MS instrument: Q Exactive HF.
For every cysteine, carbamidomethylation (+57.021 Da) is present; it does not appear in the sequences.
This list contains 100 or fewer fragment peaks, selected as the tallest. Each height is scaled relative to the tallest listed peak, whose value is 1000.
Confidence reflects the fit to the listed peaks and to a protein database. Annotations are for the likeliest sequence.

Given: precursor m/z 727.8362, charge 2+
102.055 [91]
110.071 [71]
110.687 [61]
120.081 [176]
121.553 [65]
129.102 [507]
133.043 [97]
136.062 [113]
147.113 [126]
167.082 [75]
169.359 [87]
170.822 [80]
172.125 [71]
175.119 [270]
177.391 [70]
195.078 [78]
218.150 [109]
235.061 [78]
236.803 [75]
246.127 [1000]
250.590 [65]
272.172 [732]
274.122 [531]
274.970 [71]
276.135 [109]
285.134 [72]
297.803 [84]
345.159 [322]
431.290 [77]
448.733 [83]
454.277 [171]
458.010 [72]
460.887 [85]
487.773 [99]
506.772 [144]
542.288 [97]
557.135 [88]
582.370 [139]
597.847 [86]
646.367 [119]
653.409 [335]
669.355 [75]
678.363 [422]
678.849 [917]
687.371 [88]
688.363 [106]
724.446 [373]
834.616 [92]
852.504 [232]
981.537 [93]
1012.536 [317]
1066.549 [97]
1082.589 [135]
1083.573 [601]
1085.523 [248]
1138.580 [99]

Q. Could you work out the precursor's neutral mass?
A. 1453.658 Da [(m/z − 1.00728) × 2].

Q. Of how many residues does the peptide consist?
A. The peptide has 12 residues.

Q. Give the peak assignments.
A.
mz,ion
133.043,a1
175.119,y1
246.127,a2
272.172,y2
274.122,b2
345.159,b3
454.277,y4-H3PO4
506.772,y9-H3PO4 2+
542.288,y10-H3PO4 2+
582.370,y5-H3PO4
653.409,y6-H3PO4
678.849,prec-H3PO4 2+
724.446,y7-H3PO4
852.504,y8-H3PO4
1012.536,y9-H3PO4
1083.573,y10-H3PO4
1085.523,b10-H3PO4

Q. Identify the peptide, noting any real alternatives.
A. CIACQAAKLS[+79.9663]PR - 0.99

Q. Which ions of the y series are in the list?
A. y1 and y2.

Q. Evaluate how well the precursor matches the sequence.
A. The theoretical value, m/z 727.8358, yields a relative error of +0.5 ppm.

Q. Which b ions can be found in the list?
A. b2 and b3.